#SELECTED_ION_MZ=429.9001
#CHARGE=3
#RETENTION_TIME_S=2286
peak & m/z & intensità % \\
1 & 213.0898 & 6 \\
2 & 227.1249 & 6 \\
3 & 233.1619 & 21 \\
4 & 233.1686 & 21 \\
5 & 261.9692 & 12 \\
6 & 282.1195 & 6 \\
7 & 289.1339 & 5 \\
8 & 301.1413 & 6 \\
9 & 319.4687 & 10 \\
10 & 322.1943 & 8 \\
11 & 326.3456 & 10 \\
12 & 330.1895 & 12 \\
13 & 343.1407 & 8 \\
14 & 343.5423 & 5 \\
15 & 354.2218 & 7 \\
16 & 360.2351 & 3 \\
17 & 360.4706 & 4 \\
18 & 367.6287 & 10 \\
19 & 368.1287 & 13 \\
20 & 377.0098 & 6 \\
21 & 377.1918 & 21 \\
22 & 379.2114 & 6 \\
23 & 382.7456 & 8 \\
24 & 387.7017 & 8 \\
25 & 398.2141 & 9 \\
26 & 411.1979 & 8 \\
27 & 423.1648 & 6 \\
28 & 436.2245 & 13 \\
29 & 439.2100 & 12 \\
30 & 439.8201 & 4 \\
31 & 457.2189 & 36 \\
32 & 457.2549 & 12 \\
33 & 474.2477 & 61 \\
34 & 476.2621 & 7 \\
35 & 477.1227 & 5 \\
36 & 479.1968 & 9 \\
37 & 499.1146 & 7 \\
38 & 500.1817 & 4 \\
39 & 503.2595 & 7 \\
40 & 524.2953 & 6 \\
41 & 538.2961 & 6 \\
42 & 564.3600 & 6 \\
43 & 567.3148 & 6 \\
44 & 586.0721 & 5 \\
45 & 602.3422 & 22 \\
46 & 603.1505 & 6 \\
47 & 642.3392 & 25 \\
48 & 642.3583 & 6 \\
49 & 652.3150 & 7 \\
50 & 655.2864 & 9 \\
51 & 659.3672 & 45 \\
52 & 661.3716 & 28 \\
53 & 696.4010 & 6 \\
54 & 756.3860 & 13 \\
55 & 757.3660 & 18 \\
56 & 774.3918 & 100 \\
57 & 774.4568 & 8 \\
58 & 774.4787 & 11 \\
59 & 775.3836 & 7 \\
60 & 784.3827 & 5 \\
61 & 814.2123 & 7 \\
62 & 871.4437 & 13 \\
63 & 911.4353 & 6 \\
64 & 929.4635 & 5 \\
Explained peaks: y3 at 377.1918, y4 at 474.2477, y5 at 602.3422, y6 at 659.3672, y6++ at 330.1895, y7 at 774.3918, y7++ at 387.7017, y8 at 871.4437, y8++ at 436.2245, b3 at 360.2351, y2-NH3 at 289.1339, y4-NH3 at 457.2189, y6-NH3 at 642.3392, y7-H2O at 756.3860, y7-NH3 at 757.3660, y9-NH3 at 911.4353, a2 at 233.1619
Candidate peptides:
1. FLVGPDGKPAMR (0.99)
Modified residues: none | Chemical formula: C58H94N16O15S | Explained intensity: 53% | Cleavages seen: 7 of 11 | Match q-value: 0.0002 | Protein match: Glutathione peroxidase (gpx3, A0A8C9X717)

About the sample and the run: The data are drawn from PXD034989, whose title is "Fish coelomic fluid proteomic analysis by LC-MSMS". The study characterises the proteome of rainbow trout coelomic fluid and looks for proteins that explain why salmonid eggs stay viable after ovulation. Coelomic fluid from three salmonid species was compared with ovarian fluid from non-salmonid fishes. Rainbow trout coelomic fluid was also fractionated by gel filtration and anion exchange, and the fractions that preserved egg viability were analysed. The protease here was trypsin. The instrument in this experiment was timsTOF Pro.